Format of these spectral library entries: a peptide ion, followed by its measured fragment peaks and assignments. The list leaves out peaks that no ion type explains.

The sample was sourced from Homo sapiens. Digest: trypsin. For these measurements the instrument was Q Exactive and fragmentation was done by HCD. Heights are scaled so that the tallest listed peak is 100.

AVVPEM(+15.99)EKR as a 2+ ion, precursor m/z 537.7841
(143.118 39) (a2)
(171.113 69) (b2)
(175.119 10) (y1)
(199.108 4) (int PE-CO)
(209.091 1) (int PE-H2O)
(227.102 3) (int PE)
(270.181 7) (b3)
(303.214 9) (y2)
(371.197 25) (y6-CH4SO++)
(394.191 3) (y6-H2O++)
(403.196 80) (y6++)
(420.732 5) (y7-CH4SO++)
(452.730 18) (y7++)
(503.179 3) (int PEM(+15.99)E)
(515.292 5) (y4-CH4SO)
(579.291 7) (y4)
(644.333 4) (y5-CH4SO)
(690.321 2) (y5-H2O)
(708.333 9) (y5)
(741.386 69) (y6-CH4SO)
(805.385 100) (y6)
(840.455 10) (y7-CH4SO)
(904.454 16) (y7)
Probability: 0.99

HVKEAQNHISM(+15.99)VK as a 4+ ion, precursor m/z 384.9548
(101.071 1) (Imm-Q)
(102.055 7) (Imm-E)
(110.072 100) (Imm-H)
(129.102 47) (y1-H2O)
(130.086 17) (y1-NH3)
(147.113 26) (y1)
(200.103 2) (int AQ)
(209.140 39) (a2)
(224.113 1) (int NH-CO)
(228.170 2) (y2-H2O)
(235.074 9) (int SM(+15.99))
(237.134 32) (b2)
(238.634 6) (b4-H2O++)
(246.181 12) (y2)
(247.639 6) (b4++)
(252.109 3) (int NH)
(315.494 4) (b8+++)
(329.180 2) (int KEA)
(329.217 4) (y3-CH4SO)
(334.142 2) (int SM(+15.99)V)
(353.188 3) (b9+++)
(365.699 2) (y6++)
(368.953 5) (p-CH4SO++++)
(369.206 2) (p-CH4SO++++ M+1)
(382.199 7) (b10+++)
(393.213 5) (y3)
(395.695 5) (b7-NH3++)
(404.207 4) (b7++)
(416.250 30) (y4-CH4SO)
(463.732 5) (b8-H2O++)
(464.225 12) (b8-NH3++)
(472.738 31) (b8++)
(476.260 3) (b4-H2O)
(478.238 5) (y8-NH3++)
(480.248 34) (y4)
(522.269 2) (y9++)
(529.284 3) (b9++)
(529.334 10) (y5-CH4SO)
(563.791 4) (b10-H2O++)
(572.795 2) (b10++)
(573.296 2) (b10++ M+1)
(593.332 10) (y5)
(790.386 2) (b7-NH3)
(807.409 8) (b7)
(844.434 2) (y7)
Probability: 0.99

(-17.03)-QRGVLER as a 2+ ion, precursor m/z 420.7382
(101.071 6) (Imm-Q)
(102.055 25) (Imm-E)
(112.087 13) (Imm-R-NH3)
(158.092 15) (y1-NH3)
(175.119 100) (y1)
(240.144 6) (a2)
(251.114 9) (b2-NH3)
(268.141 19) (b2)
(287.135 8) (y2-NH3)
(304.161 24) (y2)
(308.135 9) (b3-NH3)
(325.163 4) (b3)
(356.708 4) (y6-NH3++)
(396.236 8) (a4)
(400.220 4) (y3-NH3)
(407.203 9) (b4-NH3)
(411.730 5) (p-H2O++)
(417.245 42) (y3)
(424.230 19) (b4)
(509.320 18) (a5)
(516.314 7) (y4)
(537.314 35) (b5)
(573.335 63) (y5)
(638.362 23) (a6)
(666.356 42) (b6)
Probability: 0.99

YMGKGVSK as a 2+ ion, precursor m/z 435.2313
(104.053 5) (Imm-M)
(129.102 26) (y1-H2O)
(130.086 8) (y1-NH3)
(136.075 100) (Imm-Y)
(147.113 10) (y1)
(186.123 9) (int GK)
(216.134 5) (y2-H2O)
(234.145 11) (y2)
(267.116 57) (a2)
(285.191 2) (int KGV)
(288.179 1) (y6++)
(295.111 6) (b2)
(317.165 1) (int MGK)
(333.213 3) (y3)
(342.213 9) (int GKGV)
(352.131 1) (b3)
(353.699 12) (y7++)
(374.185 3) (int MGKG)
(390.234 18) (y4)
(426.718 3) (p-NH3++)
(518.329 5) (y5)
(557.340 9) (y6-H2O)
(575.350 91) (y6)
(608.319 1) (a6)
(636.316 1) (b6)
(688.378 4) (y7-H2O)
(706.389 52) (y7)
Probability: 0.99